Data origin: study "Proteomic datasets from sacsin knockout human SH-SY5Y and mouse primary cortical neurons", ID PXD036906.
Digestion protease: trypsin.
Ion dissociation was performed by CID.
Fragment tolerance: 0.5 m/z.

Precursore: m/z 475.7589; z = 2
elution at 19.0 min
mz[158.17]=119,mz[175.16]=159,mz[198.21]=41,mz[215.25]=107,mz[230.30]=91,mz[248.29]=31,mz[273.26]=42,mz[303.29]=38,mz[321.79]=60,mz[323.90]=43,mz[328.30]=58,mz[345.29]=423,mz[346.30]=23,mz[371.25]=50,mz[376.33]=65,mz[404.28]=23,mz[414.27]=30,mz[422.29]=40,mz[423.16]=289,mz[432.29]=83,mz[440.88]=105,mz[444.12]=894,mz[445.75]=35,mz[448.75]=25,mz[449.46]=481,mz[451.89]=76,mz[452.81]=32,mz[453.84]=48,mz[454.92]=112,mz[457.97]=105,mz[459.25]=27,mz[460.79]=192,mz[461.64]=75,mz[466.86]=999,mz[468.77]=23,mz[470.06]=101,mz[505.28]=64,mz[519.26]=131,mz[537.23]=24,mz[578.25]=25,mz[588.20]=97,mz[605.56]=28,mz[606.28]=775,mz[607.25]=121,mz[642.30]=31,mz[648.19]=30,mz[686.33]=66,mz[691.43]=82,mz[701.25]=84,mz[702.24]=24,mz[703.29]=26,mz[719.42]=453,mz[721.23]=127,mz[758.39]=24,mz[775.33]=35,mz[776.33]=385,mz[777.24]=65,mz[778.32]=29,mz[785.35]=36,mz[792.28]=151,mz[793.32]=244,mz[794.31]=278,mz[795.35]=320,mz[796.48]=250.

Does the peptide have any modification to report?
Yes. Present: a TMT 6/10/11-plex tag on the N-terminus.

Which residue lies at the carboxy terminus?
Arginine (R).

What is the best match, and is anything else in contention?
{"[+229.1629]-DSSSLGR": "98%"}

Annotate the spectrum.
158.17	y1-NH3
175.16	y1
345.29	y3
404.28	a2
432.29	y4 or b2
466.86	p-H2O²⁺
519.26	b3 or y5
578.25	a4
588.20	b4-H2O
606.28	y6
607.25	y6 isotope
719.42	b5
758.39	b6-H2O
776.33	b6
777.24	b6 isotope

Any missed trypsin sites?
No, none.

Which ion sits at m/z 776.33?
Assignment for m/z 776.33: b6, i.e. the first 6 residues (DSSSLG), charge 1+.

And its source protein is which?
AP-3 complex subunit mu-2 (Ap3m2, Q8R2R9), residues 284 to 290.